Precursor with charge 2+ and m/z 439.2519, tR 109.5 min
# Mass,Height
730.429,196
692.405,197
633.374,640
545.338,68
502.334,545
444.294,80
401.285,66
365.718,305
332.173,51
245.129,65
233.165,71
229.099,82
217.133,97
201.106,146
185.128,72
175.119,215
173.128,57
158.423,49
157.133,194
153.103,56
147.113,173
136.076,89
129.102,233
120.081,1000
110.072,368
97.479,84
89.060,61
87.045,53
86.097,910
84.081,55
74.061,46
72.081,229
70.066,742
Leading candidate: FPMTLIR [99%]
Molecular formula: C41H68N10O9S; Monoisotopic mass: 876.4891 Da; Error: +0.1 ppm; Matched intensity: 69%; Bond coverage: 5 of 6; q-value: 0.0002; Measured neutral mass: 876.489 Da; Order not shown by the fragments: none
Peak assignments: 120.081 -> imm(F); 86.097 -> imm(L/I); 70.066 -> imm(P); 633.374 -> y5+; 502.334 -> y4+; 365.718 -> y6++; 175.119 -> y1+; 730.429 -> y6+; 201.106 -> internal PM-CO; 217.133 -> a2+; 229.099 -> internal PM; 401.285 -> y3+; 245.129 -> b2+; 74.061 -> imm(T)

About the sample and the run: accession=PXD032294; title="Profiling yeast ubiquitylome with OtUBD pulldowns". The sample material stems from Saccharomyces cerevisiae. Sample details: material: whole cell lysate, affinity pulldown eluate; medium: YPD; time: mid-exponential phase. The protein sample was treated with trypsin for digestion. Source instrument: Q Exactive.